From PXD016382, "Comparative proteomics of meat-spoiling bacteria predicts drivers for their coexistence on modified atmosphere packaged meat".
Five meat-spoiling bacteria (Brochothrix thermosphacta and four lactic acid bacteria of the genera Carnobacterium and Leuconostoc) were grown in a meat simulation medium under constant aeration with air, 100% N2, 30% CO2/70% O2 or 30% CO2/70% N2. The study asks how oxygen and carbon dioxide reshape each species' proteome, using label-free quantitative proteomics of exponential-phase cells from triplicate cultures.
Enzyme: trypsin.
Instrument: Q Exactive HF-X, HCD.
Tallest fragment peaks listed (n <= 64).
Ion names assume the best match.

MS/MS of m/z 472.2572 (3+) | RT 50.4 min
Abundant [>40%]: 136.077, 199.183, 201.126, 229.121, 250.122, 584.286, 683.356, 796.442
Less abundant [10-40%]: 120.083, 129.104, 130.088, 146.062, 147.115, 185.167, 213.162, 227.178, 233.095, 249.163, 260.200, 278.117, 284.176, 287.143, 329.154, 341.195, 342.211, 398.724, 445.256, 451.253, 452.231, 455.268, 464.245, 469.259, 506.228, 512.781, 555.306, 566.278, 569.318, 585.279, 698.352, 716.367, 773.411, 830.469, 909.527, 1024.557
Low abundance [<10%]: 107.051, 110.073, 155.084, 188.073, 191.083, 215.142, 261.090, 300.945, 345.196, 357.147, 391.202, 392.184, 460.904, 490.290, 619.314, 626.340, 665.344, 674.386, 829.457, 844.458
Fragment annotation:
147.115 → y1+
284.176 → y2+
341.195 → y3+
469.259 → y4+
584.286 → y5+
683.356 → y6+
796.442 → y7+
398.724 → y7++
909.527 → y8+
455.268 → y8++
1024.557 → y9+
512.781 → y9++
569.318 → y10++
278.117 → b2+
391.202 → b3+
506.228 → b4+
619.314 → b5+
129.104 → y1-H2O+
130.088 → y1-NH3+
452.231 → y4-NH3+
566.278 → y5-H2O+
665.344 → y6-H2O+
261.090 → b2-NH3+
250.122 → a2+
185.167 → int. LV-CO
199.183 → int. IL-CO
201.126 → int. ID-CO
213.162 → int. LV
227.178 → int. IL
229.121 → int. ID
392.184 → int. YID
110.073 → H immonium
136.077 → Y immonium
Top hit: NYIDILVDQGHK, firm, 99%
Modified residues: none
Elemental formula: C63H99N17O20
Calculated mass: 1413.7252 Da
Precursor error: +17.3 ppm
Matched intensity: 70%
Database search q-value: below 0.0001
Observed mass: 1413.750 Da
Order not shown by the fragments: N1-Y2